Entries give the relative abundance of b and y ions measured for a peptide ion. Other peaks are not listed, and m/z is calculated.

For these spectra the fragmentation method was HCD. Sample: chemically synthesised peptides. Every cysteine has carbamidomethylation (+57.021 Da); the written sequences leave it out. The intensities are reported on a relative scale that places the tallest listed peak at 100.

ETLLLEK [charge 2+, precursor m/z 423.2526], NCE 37
147.113:96 [y1+]
231.098:7 [b2+]
276.155:93 [y2+]
344.182:3 [b3+]
389.239:100 [y3+]
502.324:72 [y4+]
615.408:19 [y5+]
716.455:3 [y6+]

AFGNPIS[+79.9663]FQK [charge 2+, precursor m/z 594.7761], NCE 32
147.113:44 [y1+]
219.113:100 [b2+]
275.171:9 [y2+]
276.134:38 [b3+]
390.177:22 [b4+]
400.191:43 [y6++]
422.240:14 [y3+]
457.213:6 [y7++]
589.238:20 [y4+]
799.375:76 [y6+]
913.418:8 [y7+]
970.439:43 [y8+]

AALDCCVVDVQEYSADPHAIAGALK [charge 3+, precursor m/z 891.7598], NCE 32
143.081:17 [b2+]
147.113:11 [y1+]
256.166:9 [b3+]
260.197:7 [y2+]
331.234:2 [y3+]
371.193:13 [b4+]
388.255:11 [y4+]
390.740:6 [y8++]
439.266:22 [y9++]
459.293:19 [y5+]
531.223:5 [b5+]
572.377:11 [y6+]
575.814:4 [y12++]
643.414:17 [y7+]
657.346:6 [y13++]
691.254:4 [b6+]
721.867:4 [y14++]
780.473:8 [y8+]
785.897:5 [y15++]
790.322:5 [b7+]
835.431:7 [y16++]
877.525:100 [y9+]
889.391:3 [b8+]
892.944:8 [y17++]
942.479:11 [y18++]
992.013:6 [y19++]
992.552:18 [y10+]
1004.418:6 [b9+]
1063.589:15 [y11+]
1072.028:2 [y20++]
1103.486:2 [b10+]
1150.621:27 [y12+]
1152.043:2 [y21++]
1209.557:2 [y22++]
1313.685:23 [y13+]
1442.727:12 [y14+]
1570.786:7 [y15+]
1669.854:2 [y16+]
1784.881:5 [y17+]

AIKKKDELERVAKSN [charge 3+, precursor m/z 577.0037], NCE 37
133.061:38 [y1+]
220.093:23 [y2+]
348.188:15 [y3+]
523.285:11 [y9++]
644.846:78 [y11++]
691.412:20 [b12++]
708.894:100 [y12++]
755.459:19 [b13++]
772.941:45 [y13++]
916.521:11 [y8+]
1045.564:14 [y9+]
1160.591:26 [y10+]
1288.686:14 [y11+]

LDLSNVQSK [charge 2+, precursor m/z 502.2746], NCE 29
147.113:22 [y1+]
229.118:63 [b2+]
234.145:12 [y2+]
342.202:4 [b3+]
362.203:20 [y3+]
388.219:11 [y7++]
461.272:12 [y4+]
575.315:33 [y5+]
642.346:2 [b6+]
662.347:89 [y6+]
775.431:100 [y7+]
857.436:2 [b8+]
890.458:72 [y8+]

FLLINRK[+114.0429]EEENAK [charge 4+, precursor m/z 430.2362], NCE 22
147.113:2 [y1+]
218.150:1 [y2+]
261.160:24 [b2+]
332.193:3 [y3+]
374.244:3 [b3+]
376.889:1 [b8+++]
411.206:2 [y9+++]
448.900:19 [y10+++]
461.235:5 [y4+]
486.595:100 [y11+++]
524.290:25 [y12+++]
559.283:4 [y8++]
590.278:5 [y5+]
616.305:58 [y9++]
672.847:39 [y10++]
719.321:2 [y6+]
729.389:7 [y11++]

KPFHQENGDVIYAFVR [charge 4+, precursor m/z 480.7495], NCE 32
175.119:12 [y1+]
226.155:3 [b2+]
246.650:1 [y4++]
274.187:8 [y2+]
319.674:1 [b5++]
328.182:4 [y5++]
373.223:1 [b3+]
384.195:1 [b6++]
421.256:35 [y3+]
441.217:4 [b7++]
469.728:5 [b8++]
492.293:58 [y4+]
527.241:100 [b9++]
576.775:42 [b10++]
633.317:8 [b11++]
638.341:4 [b5+]
655.356:83 [y5+]
767.383:2 [b6+]
768.440:3 [y6+]
1053.475:20 [b9+]
1152.543:9 [b10+]

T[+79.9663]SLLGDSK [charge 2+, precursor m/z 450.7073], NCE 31
147.113:19 [y1+]
234.145:96 [y2+]
316.684:1 [y6++]
349.172:5 [y3+]
382.137:2 [b3+]
406.193:53 [y4+]
519.277:100 [y5+]
632.361:26 [y6+]
719.393:49 [y7+]

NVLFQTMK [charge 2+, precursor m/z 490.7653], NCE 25
147.113:2 [y1+]
214.119:33 [b2+]
327.203:9 [b3+]
379.201:4 [y3+]
384.210:3 [y6++]
507.260:4 [y4+]
654.328:34 [y5+]
767.412:100 [y6+]

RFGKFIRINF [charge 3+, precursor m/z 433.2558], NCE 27
166.086:100 [y1+]
245.150:6 [b4++]
318.684:13 [b5++]
361.198:11 [b3+]
375.227:3 [b6++]
453.277:11 [b7++]
469.285:3 [y7++]
489.293:34 [b4+]
509.819:7 [b8++]
549.314:17 [y4+]
566.841:66 [b9++]
636.362:4 [b5+]
662.398:34 [y5+]
809.467:18 [y6+]